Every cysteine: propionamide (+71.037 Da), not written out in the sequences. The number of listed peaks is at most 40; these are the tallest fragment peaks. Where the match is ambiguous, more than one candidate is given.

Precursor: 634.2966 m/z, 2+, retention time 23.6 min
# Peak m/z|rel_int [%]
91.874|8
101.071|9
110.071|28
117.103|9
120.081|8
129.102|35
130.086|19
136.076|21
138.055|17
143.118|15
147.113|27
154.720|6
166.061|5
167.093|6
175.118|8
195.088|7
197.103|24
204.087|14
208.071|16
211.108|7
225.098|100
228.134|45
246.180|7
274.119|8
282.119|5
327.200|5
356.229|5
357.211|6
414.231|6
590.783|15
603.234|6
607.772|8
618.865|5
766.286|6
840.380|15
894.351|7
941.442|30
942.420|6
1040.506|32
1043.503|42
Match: SHGCFYQQVK [near certain]
Modified residues: only the fixed ones
Molecular formula: C56H82N16O16S
Monoisotopic mass: 1266.5815 Da
Intensity explained: 66%
Bonds covered: 8 of 9
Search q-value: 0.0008
Specificity: one end was not made by the enzyme
Order not shown by the fragments: C4-F5
Labelled peaks: 225.098 b2 | 228.134 int QV | 1043.503 y8 | 129.102 y1-H2O | 110.071 imm H | 147.113 y1 | 197.103 a2 | 136.076 imm Y | 130.086 y1-NH3 | 590.783 y9(2+) | 101.071 imm Q | 120.081 imm F | 195.088 int HG | 246.180 y2 | 894.351 b7 | 603.234 b5 | 357.211 y3-NH3 | 766.286 b6 | 167.093 int HG-CO | 282.119 b3 | 356.229 y3-H2O

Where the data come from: Sample: Homo sapiens. Recorded for this sample: material: brain tissue, Brodmann area 39; extract: sarkosyl-insoluble fraction; clinical group: progressive supranuclear palsy. The peptides result from digestion with trypsin. Tandem mass spectra were obtained on Q Exactive HF by means of HCD fragmentation.